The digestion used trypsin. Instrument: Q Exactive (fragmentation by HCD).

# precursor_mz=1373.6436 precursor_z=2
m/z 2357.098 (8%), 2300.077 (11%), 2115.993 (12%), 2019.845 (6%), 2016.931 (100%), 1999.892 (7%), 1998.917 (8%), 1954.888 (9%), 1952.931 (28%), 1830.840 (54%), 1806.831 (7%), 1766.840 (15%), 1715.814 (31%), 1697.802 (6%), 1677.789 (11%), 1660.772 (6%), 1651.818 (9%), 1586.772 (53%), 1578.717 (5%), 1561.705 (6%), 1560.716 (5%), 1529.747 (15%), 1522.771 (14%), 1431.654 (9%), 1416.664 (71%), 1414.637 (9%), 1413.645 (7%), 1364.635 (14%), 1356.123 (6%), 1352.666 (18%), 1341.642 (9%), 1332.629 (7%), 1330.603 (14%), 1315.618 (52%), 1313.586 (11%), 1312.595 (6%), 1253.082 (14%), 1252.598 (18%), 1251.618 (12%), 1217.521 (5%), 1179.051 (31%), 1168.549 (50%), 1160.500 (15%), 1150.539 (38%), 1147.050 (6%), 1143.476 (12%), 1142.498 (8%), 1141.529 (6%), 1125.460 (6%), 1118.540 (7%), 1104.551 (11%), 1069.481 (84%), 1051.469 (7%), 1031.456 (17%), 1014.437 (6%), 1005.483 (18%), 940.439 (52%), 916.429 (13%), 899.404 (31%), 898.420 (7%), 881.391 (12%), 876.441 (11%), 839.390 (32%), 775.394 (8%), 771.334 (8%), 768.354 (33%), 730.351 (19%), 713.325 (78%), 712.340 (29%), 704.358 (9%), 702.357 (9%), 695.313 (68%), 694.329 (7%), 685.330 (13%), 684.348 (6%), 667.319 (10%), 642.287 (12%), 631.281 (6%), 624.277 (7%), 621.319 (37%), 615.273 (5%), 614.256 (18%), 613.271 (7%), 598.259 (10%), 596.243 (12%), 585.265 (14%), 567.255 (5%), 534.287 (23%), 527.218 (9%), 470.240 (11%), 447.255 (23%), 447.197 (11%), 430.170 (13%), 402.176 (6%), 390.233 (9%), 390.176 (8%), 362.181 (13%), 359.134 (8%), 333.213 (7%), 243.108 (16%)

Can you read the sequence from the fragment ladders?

Precursor (2+) at m/z 1373.6436: neutral mass 2745.273 Da.

Reading from the C-terminal end, the y series starts at water plus a proton (19.018):
y 333.213: +314.195 = a stretch of undetermined residues
y 390.233: +57.020 = G
y 447.255: +57.022 = G
y 534.287: +87.032 = S
y 621.319: +87.032 = S
y 768.354: +147.035 = M(+15.99)
y 839.390: +71.036 = A
y 940.439: +101.049 = T
y 1069.481: +129.042 = E
y 1168.549: +99.068 = V
y 1315.618: +147.069 = F
y 1416.664: +101.046 = T
y 1529.747: +113.083 = L/I
y 1586.772: +57.025 = G
y 1715.814: +129.042 = E
y 1830.840: +115.026 = D
y 2016.931: +186.091 = W
y 2115.993: +99.062 = V
y 2300.077: +184.084 = perhaps P + S (order unknown)
y 2357.098: +57.021 = G
Spacing between the final y ion and MH+: 389.18 = a stretch of undetermined residues

We read the b series from the N-terminus, starting from a proton (1.007):
b 243.108: +242.101 = perhaps N + Q (order unknown)
b 390.176: +147.068 = F
b 447.197: +57.021 = G
b 631.281: +184.084 = perhaps P + S (order unknown)
b 730.351: +99.070 = V
b 916.429: +186.078 = W
b 1031.456: +115.027 = D
b 1160.500: +129.044 = E
b 1217.521: +57.021 = G
b 1330.603: +113.082 = L/I
b 1431.654: +101.051 = T
b 1578.717: +147.063 = F
b 1677.789: +99.072 = V
b 1806.831: +129.042 = E

The steps fix [242.101]FG[184.084]VWDEGLTFVETAM(ox)SSGG[314.195], where a mass stands for residues that they leave open. Read L as L or I.

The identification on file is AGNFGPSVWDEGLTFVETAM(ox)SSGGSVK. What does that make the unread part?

AGN accounts for the 242.101 gap (calc. 242.102).
PS accounts for the 184.084 gap (calc. 184.085).
SVK accounts for the 314.195 gap (calc. 314.195).
Peptide mass: 2745.259 Da (calculated).

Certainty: 0.99
Explained peaks: 243.108 -> b3, 333.213 -> y3, 362.181 -> a4, 390.176 -> b4, 390.233 -> y4, 430.170 -> b5-NH3, 447.197 -> b5, 447.255 -> y5, 470.240 -> internal-PSVW, 534.287 -> y6, 585.265 -> internal-PSVWD, 613.271 -> b7-H2O, 614.256 -> b7-NH3, 621.319 -> y7, 631.281 -> b7, 702.357 -> a8, 704.358 -> y8-CH4SO, 712.340 -> b8-H2O, 713.325 -> b8-NH3, 730.351 -> b8, 768.354 -> y8, 775.394 -> y9-CH4SO, 839.390 -> y9, 876.441 -> y10-CH4SO, 898.420 -> b9-H2O, 899.404 -> b9-NH3, 916.429 -> b9, 940.439 -> y10, 1005.483 -> y11-CH4SO, 1014.437 -> b10-NH3, 1031.456 -> b10, 1051.469 -> y11-H2O, 1069.481 -> y11, 1104.551 -> y12-CH4SO, 1118.540 -> y22-CH4SO++, 1141.529 -> y22-H2O++, 1142.498 -> b11-H2O, 1143.476 -> b11-NH3, 1147.050 -> y23-CH4SO++, 1150.539 -> y22++, 1160.500 -> b11, 1168.549 -> y12, 1179.051 -> y23++, 1217.521 -> b12, 1251.618 -> y13-CH4SO, 1312.595 -> b13-H2O, 1313.586 -> b13-NH3, 1315.618 -> y13, 1330.603 -> b13, 1341.642 -> precursor-CH4SO++, 1352.666 -> y14-CH4SO, 1364.635 -> precursor-H2O++, 1413.645 -> b14-H2O, 1414.637 -> b14-NH3, 1416.664 -> y14, 1431.654 -> b14, 1522.771 -> y16-CH4SO, 1529.747 -> y15, 1560.716 -> b15-H2O, 1561.705 -> b15-NH3, 1578.717 -> b15, 1586.772 -> y16, 1651.818 -> y17-CH4SO, 1660.772 -> b16-NH3, 1677.789 -> b16, 1697.802 -> y17-H2O, 1715.814 -> y17, 1766.840 -> y18-CH4SO, 1806.831 -> b17, 1830.840 -> y18, 1952.931 -> y19-CH4SO, 1998.917 -> y19-H2O, 1999.892 -> y19-NH3, 2016.931 -> y19, 2115.993 -> y20, 2300.077 -> y22, 2357.098 -> y23